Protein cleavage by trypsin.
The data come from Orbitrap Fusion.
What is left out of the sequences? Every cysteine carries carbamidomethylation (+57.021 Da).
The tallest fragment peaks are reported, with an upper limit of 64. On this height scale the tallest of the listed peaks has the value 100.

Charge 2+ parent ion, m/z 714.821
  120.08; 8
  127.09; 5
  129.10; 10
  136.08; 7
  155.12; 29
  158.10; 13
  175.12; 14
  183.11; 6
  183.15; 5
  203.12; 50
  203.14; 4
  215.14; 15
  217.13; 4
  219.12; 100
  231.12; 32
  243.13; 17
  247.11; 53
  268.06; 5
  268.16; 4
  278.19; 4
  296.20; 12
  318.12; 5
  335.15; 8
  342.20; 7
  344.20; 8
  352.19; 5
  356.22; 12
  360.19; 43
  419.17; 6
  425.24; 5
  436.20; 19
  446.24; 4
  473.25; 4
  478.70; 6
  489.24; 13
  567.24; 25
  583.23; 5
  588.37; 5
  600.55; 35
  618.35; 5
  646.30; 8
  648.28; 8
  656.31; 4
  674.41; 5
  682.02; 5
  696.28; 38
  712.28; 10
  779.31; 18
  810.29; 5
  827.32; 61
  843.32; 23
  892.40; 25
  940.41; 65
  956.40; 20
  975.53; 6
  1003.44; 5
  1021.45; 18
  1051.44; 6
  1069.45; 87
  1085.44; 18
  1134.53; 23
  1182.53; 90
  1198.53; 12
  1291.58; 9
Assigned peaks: 175.12 [y1 +R], 335.15 [y2 +C], 436.20 [y3 +T], 567.24 [y4 +M], 696.28 [y5 +E], 827.32 [y6 +M], 940.41 [y7 +L], 1069.45 [y8 +E], 1182.53 [y9 +L], 247.11 [b2 +M[Oxidation]V], 360.19 [b3 +L], 489.24 [b4 +E], 318.12 [y2-NH3], 419.17 [y3-NH3], 810.29 [y6-NH3], 1051.44 [y8-H2O], 183.11 [b2-CH4SO], 296.20 [b3-CH4SO], 425.24 [b4-CH4SO], 219.12 [a2], 215.14 [internal-LE-CO], 243.13 [internal-LE], 342.20 [internal-VLE], 356.22 [internal-LEL]
Candidate sequences:
1. M[Oxidation]VLELMEMTCR	0.99
PTMs: oxidation on M1 | Elemental formula: C57H101N15O19S4 | Calculated mass: 1427.6281 Da | Cleavages seen: 9 of 10 | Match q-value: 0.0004